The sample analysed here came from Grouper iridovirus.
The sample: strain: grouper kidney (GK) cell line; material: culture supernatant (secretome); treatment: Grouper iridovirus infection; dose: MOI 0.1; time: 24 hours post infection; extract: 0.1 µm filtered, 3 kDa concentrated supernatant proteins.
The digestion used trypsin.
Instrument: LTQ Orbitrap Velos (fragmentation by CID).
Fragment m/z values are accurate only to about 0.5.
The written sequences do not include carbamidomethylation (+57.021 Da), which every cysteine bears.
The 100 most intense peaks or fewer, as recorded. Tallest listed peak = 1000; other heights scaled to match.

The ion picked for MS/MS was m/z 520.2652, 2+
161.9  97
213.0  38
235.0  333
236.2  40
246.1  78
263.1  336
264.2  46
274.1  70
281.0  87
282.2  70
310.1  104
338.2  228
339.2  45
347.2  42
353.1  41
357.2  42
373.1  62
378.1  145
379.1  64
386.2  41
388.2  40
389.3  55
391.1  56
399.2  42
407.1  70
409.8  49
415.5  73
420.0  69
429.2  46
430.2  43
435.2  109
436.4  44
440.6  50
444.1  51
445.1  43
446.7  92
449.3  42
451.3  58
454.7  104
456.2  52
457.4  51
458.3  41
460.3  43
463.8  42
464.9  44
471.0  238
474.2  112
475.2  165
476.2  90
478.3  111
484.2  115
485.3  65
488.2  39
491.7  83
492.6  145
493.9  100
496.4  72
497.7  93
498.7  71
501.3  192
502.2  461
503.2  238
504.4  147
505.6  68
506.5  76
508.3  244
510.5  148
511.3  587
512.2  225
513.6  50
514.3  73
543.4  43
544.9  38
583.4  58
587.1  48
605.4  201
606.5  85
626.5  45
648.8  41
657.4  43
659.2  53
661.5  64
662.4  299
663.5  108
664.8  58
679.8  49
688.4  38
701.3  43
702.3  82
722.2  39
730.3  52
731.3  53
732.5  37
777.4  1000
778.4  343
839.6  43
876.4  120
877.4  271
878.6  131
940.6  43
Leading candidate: VYDGPGIYR (99%)
Mods: none | Share of listed intensity explained: 41% | Peptide ends: one end was not made by the enzyme | Residues whose order the peaks leave open: Y8-R9
Peak identities: y7 (777.4) | precursor-H2O^2 (511.3) | y7+i (778.4) | b2 (263.1) | a2 (235.0) | y6 (662.4) | y4 (508.3) | y8^2 (471.0) | y2 (338.2) | y5 (605.4) | b3 (378.1) | b4 (435.2) | y6+i (663.5) | y5+i (606.5) | b7 (702.3) | y3 (451.3) | b4+i (436.4)